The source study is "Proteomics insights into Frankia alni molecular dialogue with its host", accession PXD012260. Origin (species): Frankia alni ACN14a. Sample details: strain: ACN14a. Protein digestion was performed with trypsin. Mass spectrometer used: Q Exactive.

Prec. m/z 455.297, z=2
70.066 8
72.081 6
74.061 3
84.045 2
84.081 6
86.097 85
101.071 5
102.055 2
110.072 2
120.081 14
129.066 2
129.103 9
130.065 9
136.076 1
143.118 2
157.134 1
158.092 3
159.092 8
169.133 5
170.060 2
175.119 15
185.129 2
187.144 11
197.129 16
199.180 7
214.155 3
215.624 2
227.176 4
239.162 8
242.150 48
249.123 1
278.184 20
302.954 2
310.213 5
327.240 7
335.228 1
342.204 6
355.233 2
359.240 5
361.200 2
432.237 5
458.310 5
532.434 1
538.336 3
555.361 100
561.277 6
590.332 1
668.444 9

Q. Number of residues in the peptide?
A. Length: 9 residues.

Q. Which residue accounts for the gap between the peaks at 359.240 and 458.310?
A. The spacing comes out at 99.070. That corresponds to valine (V), residue mass 99.068.

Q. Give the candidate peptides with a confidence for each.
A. AGLLPVLAR
Probability correct: 99%

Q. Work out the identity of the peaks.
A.
mz,ion
175.119,y1
359.240,y3
458.310,y4
555.361,y5
278.184,y5^2+
668.444,y6
129.066,b2
242.150,b3
355.233,b4
158.092,y1-NH3
538.336,y5-NH3
101.071,a2
214.155,a3
327.240,a4
157.134,internal LA-CO
169.133,internal PV-CO
185.129,internal LA
197.129,internal PV
199.180,internal LL-CO
227.176,internal LL
310.213,internal LPV
70.066,imm. P
72.081,imm. V
86.097,imm. L/I

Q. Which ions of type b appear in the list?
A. b2, b3 and b4.